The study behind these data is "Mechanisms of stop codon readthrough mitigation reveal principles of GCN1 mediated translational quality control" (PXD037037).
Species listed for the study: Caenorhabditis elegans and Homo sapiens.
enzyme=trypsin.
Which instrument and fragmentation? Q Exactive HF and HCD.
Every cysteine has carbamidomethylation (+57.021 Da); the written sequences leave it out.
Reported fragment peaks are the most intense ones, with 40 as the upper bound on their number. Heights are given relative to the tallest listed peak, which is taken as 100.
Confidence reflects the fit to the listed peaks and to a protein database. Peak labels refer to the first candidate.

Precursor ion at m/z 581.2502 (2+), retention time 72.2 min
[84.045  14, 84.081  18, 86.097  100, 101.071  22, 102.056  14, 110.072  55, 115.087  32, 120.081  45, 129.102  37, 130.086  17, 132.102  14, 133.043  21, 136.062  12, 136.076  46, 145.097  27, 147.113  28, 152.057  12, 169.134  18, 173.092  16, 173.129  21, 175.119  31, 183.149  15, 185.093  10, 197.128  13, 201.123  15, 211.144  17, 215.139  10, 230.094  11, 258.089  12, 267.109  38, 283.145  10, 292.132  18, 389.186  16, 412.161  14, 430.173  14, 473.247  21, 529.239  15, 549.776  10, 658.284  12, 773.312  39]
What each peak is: y1 at 132.102, y2 at 292.132, y3 at 389.186, b2 at 267.109, b3 at 430.173, b4 at 529.239, b5 at 658.284, b6 at 773.312, b3-H2O at 412.161, int. PC-CO at 230.094, int. PC at 258.089, imm E-H2O at 84.045, imm L/I at 86.097, imm E at 102.056, imm H at 110.072, imm C(cam) at 133.043, imm Y at 136.076
Potential peptides:
1) HEYVEDPCL (confidence 0.99)
Formula: C50H72N12O18S | Calculated monoisotopic mass: 1160.4808 Da | Precursor error: +4.3 ppm | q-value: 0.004 | From protein: Transthyretin-like family protein (ttr-14, Q22192) | Protein positions: 396-404 | Taxon: Caenorhabditis elegans | Residues whose order the peaks leave open: H1-E2